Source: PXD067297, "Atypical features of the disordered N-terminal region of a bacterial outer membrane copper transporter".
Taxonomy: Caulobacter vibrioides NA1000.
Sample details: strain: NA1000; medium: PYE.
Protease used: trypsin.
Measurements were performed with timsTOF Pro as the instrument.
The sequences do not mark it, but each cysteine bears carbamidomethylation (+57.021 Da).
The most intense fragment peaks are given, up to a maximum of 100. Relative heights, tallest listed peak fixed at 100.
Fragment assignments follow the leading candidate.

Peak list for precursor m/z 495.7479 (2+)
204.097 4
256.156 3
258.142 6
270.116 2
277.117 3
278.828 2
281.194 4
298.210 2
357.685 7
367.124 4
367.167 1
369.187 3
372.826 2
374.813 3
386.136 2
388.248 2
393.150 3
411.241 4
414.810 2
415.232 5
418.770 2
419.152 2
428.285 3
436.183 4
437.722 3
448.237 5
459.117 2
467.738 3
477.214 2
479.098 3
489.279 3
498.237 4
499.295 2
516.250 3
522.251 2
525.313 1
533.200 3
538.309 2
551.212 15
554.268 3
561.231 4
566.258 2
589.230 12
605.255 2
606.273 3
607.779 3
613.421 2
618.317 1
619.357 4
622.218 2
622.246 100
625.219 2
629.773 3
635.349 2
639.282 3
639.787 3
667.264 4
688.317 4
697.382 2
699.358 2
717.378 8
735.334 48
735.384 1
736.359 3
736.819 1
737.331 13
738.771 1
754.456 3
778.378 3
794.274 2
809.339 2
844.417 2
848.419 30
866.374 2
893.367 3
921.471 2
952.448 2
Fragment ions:
436.183: y3 +CEK
551.212: y4 +D
622.246: y5 +A
735.334: y6 +L
848.419: y7 +L
258.142: y2-18
419.152: y3-17
533.200: y4-18
298.210: int ALL
Best candidate: AALLADCEK - very strong
Modified residues: only the fixed ones; Chemical formula: C41H71N11O15S; Monoisotopic mass: 989.4852 Da; Matched intensity: 50%; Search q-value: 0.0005; Protein match: tRNA N6-adenosine threonylcarbamoyltransferase (tsaD, Q9ABZ9); Protein's organism: Caulobacter vibrioides; Measured neutral mass: 989.481 Da; Stretches of unproven order: C7-K9